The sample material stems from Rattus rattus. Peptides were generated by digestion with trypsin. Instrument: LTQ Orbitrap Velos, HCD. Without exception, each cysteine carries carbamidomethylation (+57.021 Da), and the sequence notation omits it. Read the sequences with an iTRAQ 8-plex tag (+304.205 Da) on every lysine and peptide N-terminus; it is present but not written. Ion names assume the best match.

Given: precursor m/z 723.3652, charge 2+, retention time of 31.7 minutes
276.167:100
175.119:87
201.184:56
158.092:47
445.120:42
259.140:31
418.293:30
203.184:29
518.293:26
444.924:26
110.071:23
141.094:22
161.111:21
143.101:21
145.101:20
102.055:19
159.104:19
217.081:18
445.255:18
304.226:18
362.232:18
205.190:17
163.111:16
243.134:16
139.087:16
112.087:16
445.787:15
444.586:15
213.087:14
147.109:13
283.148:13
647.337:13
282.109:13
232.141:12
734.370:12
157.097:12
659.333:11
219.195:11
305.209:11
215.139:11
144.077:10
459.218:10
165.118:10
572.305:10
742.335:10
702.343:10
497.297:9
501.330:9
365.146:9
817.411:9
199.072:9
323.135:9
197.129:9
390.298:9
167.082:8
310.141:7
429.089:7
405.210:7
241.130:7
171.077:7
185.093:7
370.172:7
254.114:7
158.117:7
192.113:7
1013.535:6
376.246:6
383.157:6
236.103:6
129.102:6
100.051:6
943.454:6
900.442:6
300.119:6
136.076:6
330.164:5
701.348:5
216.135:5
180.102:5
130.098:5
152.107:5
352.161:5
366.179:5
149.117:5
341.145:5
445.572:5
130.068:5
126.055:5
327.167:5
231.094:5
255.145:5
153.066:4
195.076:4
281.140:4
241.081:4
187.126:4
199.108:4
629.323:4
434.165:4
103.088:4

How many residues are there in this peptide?
Its length is 9 residues.

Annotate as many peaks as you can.
102.055 immonium E
112.087 immonium R-NH3
158.092 y1-NH3
175.119 y1
259.140 y2-NH3
276.167 y2
305.209 intact tag
330.164 internal SEL
390.298 a1
405.210 y3
418.293 b1
501.330 b2-CH4SO
518.293 y4
629.323 y5-H2O
647.337 y5
734.370 y6
817.411 y7-CH4SO

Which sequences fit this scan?
LM[Oxidation]M[Oxidation]SELETR
Chance of being right: 0.99

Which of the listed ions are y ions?
y1, y2, y3, y4, y5 and y6.

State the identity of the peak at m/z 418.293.
It is b1 at m/z 418.293: the first residue (L), charge 1+.